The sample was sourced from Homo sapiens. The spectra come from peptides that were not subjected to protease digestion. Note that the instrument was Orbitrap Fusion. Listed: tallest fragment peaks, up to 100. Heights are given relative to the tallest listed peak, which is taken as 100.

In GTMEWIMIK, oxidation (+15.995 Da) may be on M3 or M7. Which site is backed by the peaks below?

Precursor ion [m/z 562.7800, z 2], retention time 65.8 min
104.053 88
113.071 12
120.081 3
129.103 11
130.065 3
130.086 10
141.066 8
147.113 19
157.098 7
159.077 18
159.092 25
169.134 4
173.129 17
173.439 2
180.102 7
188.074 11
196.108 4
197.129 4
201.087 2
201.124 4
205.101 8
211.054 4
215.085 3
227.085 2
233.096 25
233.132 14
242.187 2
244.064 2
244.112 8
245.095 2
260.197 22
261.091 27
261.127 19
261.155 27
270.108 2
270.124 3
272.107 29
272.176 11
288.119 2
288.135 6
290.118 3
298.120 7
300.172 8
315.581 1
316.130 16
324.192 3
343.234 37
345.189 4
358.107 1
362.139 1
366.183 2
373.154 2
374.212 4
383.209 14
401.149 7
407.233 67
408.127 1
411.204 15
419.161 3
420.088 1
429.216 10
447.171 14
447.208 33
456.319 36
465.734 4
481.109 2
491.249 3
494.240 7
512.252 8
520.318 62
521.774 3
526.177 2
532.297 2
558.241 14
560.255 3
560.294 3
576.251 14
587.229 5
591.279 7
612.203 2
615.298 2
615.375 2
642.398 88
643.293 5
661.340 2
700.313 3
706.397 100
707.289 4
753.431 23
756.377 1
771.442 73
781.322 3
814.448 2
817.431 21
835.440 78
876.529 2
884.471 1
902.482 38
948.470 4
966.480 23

The site is M7, and the peptide is written GTMEWIM(+15.99)IK. y3 at 407.233, y5 at 706.397 and y6 at 835.440 can be explained by M7 but not by M3.

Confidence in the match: firm
Marked peaks: {"104.053": "imm(M)", "129.103": "y1-H2O", "130.086": "y1-NH3", "141.066": "b2-H2O", "147.113": "y1", "159.077": "b2", "159.092": "imm(W)", "205.101": "internal TM-CO", "215.085": "internal TM-H2O", "233.096": "internal TM", "233.132": "internal IM(+15.99)-CO", "242.187": "y2-H2O", "260.197": "y2", "261.091": "internal ME", "261.127": "internal IM(+15.99)", "272.107": "b3-H2O", "272.176": "internal WI-CO", "288.135": "internal EW-CO", "290.118": "b3", "298.120": "internal EW-H2O", "300.172": "internal WI", "316.130": "internal EW", "343.234": "y3-CH4SO", "345.189": "y5-NH3²⁺", "362.139": "internal TME", "374.212": "internal IM(+15.99)I", "401.149": "b4-H2O", "407.233": "y3", "411.204": "internal EWI-H2O", "419.161": "b4", "429.216": "internal EWI", "447.171": "internal MEW", "447.208": "internal WIM(+15.99)", "456.319": "y4-CH4SO", "520.318": "y4", "560.255": "internal MEWI", "560.294": "internal WIM(+15.99)I", "576.251": "internal EWIM(+15.99)", "587.229": "b5-H2O", "642.398": "y5-CH4SO", "700.313": "b6-H2O", "706.397": "y5", "771.442": "y6-CH4SO", "817.431": "y6-H2O", "835.440": "y6", "902.482": "y7-CH4SO", "948.470": "y7-H2O", "966.480": "y7"}